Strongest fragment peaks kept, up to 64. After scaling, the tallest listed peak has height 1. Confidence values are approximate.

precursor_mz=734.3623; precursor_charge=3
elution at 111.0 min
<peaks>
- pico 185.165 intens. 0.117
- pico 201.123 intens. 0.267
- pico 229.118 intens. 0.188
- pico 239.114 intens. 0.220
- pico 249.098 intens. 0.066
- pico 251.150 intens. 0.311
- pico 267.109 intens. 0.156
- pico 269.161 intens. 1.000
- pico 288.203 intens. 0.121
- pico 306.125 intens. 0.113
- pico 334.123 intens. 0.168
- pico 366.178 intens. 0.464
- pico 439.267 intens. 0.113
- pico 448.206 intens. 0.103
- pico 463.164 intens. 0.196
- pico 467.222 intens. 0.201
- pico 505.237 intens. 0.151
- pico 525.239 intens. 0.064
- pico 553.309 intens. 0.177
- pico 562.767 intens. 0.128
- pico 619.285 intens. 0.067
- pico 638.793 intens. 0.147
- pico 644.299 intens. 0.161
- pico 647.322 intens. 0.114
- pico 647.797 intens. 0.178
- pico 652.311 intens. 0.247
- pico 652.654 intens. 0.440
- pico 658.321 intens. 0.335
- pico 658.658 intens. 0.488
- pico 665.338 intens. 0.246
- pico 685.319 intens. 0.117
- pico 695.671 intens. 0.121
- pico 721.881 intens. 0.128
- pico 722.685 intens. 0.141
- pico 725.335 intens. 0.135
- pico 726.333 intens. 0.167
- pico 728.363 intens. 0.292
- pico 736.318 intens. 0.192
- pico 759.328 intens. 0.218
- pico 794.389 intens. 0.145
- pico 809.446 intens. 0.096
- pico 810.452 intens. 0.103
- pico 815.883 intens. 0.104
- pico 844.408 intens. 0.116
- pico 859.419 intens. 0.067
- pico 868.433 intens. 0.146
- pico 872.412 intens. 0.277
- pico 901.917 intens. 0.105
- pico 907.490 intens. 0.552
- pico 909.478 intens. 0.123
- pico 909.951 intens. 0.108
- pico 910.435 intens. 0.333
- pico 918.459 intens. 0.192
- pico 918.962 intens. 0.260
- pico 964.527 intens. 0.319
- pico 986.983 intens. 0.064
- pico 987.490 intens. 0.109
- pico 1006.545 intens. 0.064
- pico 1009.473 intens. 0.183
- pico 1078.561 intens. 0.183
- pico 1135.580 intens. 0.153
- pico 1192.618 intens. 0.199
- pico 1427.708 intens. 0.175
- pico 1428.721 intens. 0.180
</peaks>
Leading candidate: VEHTYELHNNGPGTVNGLHL
Conf.: 0.99
Also possible: none in contention
Matched intensity: 61% | Protein match: Integrin alpha-IIb (ITGA2B, P08514) | Residues: 811-830 | Taxon: Homo sapiens | Precursor neutral mass: 2200.065 Da | Order not shown by the fragments: V1-E2, Y5-E6, G13-V15, H19-L20
Marked peaks:
201.12 → a2
229.12 → b2
239.11 → internal HT
249.10 → internal EH-H2O
251.15 → y2-H2O
267.11 → internal EH
269.16 → y2
366.18 → b3
439.27 → y4
467.22 → b4
505.24 → b8++
553.31 → y5
619.29 → b10++
638.79 → b11-H2O++
647.80 → b11++
665.34 → y13++
721.88 → y14++
728.36 → precursor-H2O+++
759.33 → b6
810.45 → y8
815.88 → b15-H2O++
859.42 → y16-NH3++
872.41 → b7
901.92 → b17-NH3++
907.49 → y9
909.95 → y17-NH3++
910.44 → b17++
918.46 → y17++
918.96 → y17++ iso1
964.53 → y10
986.98 → y18++
987.49 → y18++ iso1
1009.47 → b8
1078.56 → y11
1192.62 → y12

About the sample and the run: Taxonomy: Homo sapiens. Conditions of this sample: material: peripheral blood mononuclear cell nuclear extract; treatment: none (nuclear proteome); extract: nuclear extract, FASP digest; method: label-free, SAX fractionation; fraction: SAX pH 6. The peptide ions were fragmented by HCD.